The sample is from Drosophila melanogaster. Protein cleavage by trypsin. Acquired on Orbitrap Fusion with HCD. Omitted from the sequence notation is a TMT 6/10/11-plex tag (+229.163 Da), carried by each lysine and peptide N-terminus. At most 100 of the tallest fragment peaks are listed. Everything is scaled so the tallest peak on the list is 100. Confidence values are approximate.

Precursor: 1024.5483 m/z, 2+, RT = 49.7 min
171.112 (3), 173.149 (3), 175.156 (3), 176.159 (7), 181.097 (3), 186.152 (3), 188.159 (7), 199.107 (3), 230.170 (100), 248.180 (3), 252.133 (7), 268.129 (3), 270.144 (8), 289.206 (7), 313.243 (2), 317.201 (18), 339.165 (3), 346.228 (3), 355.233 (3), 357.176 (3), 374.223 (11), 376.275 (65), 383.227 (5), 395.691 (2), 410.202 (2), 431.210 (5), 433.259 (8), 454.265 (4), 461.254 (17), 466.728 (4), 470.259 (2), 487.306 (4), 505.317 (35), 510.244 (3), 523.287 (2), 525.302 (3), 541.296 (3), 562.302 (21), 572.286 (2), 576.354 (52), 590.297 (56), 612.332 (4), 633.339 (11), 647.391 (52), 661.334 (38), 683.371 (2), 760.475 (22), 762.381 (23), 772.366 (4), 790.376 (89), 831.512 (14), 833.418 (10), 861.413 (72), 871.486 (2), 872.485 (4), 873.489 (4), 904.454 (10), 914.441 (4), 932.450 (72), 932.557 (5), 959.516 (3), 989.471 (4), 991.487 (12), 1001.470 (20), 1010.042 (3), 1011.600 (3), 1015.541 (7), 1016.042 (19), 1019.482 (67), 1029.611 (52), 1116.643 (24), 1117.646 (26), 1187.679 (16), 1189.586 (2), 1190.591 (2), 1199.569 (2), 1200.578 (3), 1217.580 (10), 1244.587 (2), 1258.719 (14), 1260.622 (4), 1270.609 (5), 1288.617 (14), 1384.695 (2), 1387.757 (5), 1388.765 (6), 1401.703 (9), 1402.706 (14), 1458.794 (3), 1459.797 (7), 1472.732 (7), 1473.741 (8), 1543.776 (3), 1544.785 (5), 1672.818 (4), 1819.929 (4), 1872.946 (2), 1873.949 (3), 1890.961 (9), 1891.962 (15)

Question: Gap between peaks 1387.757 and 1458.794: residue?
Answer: The two peaks differ by 71.037; this matches alanine (A), residue mass 71.037.

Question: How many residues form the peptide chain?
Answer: 17 amino acid residues.

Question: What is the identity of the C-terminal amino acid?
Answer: Lysine (K).

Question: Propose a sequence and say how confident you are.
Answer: SGSEAEAASPTALAAEK
Match confidence: firm, 99%
Other contenders: -

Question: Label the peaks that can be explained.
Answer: 230.170: tag ion, 790.376: b(6), 861.413: b(7), 932.450: b(8), 1019.482: b(9), 376.275: y(1), 590.297: b(4), 576.354: y(3), 1029.611: y(8), 647.391: y(4), 661.334: b(5), 505.317: y(2), 1117.646: y(9)+i, 1116.643: y(9), 762.381: a(6), 760.475: y(5), 562.302: a(4), 1001.470: b(9)-H2O, 1016.042: p-NH3²⁺, 317.201: b(1), 461.254: b(3), 1187.679: y(10), 831.512: y(6), 1288.617: b(12), 1402.706: b(13)+i, 1258.719: y(11), 991.487: a(9), 633.339: a(5), 374.223: b(2), 833.418: a(7), 904.454: a(8), 1217.580: b(11), 1401.703: b(13), 1473.741: b(14)+i, 433.259: a(3), 270.144: internal-PTA, 1472.732: b(14), 252.133: internal-PTA-H2O, 1015.541: p-H2O²⁺, 289.206: a(1), 1388.765: y(12)+i, 383.227: internal-PTAL, 932.557: y(7), 1387.757: y(12), 1544.785: b(15)+i, 1270.609: b(12)-H2O, 914.441: b(8)-H2O, 1672.818: b(16), 487.306: y(2)-H2O, 1260.622: a(12), 454.265: internal-PTALA, 772.366: b(6)-H2O, 181.097: internal-PT-H2O, 1458.794: y(13), 1200.578: b(11)-H2O+i, 1011.600: y(8)-H2O, 346.228: a(2), 199.107: internal-PT, 357.176: internal-ASPT, 1543.776: b(15), 525.302: internal-PTALAA, 171.112: internal-PT-CO, 1199.569: b(11)-H2O, 572.286: b(4)-H2O, 1190.591: a(11)+i, 1189.586: a(11)